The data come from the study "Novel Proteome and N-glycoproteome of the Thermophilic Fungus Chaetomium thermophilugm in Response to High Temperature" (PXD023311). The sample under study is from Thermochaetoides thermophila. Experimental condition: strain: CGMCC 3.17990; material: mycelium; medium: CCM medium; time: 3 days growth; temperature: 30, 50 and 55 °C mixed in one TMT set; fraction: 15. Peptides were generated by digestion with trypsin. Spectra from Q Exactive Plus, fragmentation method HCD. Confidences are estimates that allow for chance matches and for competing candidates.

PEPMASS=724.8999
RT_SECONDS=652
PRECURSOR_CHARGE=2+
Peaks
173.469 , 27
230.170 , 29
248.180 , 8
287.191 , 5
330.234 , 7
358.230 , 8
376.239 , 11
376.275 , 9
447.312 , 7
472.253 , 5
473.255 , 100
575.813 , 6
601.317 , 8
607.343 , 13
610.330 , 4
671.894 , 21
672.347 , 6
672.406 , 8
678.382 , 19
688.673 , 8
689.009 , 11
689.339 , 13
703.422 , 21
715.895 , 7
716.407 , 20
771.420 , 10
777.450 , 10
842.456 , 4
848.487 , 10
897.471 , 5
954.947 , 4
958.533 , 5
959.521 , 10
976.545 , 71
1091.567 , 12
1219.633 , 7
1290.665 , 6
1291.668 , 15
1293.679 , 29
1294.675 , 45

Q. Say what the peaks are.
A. 376.28 is y1, 447.31 is y2, 607.34 is y3, 678.38 is y4, 777.45 is y5, 848.49 is y6, 976.55 is y7, 1091.57 is y8, 287.19 is b1, 358.23 is b2, 473.26 is b3, 601.32 is b4, 672.35 is b5, 771.42 is b6, 842.46 is b7, 959.52 is y7-NH3, 330.23 is a2, 715.90 is prec-H2O^2, 230.17 is cleaved tag

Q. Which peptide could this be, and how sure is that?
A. [TMT6plex]-GAN[Deamidated]QAVAC[Carbamidomethyl]AK[TMT6plex]
P(correct): 99%

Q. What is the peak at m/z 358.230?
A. The peak at m/z 358.230 belongs to b2, i.e. the first 2 residues (GA), charge 1+.

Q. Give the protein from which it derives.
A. Ribokinase (CTHT_0030580, G0S3T6, Chaetomium thermophilum), residues 43 to 52.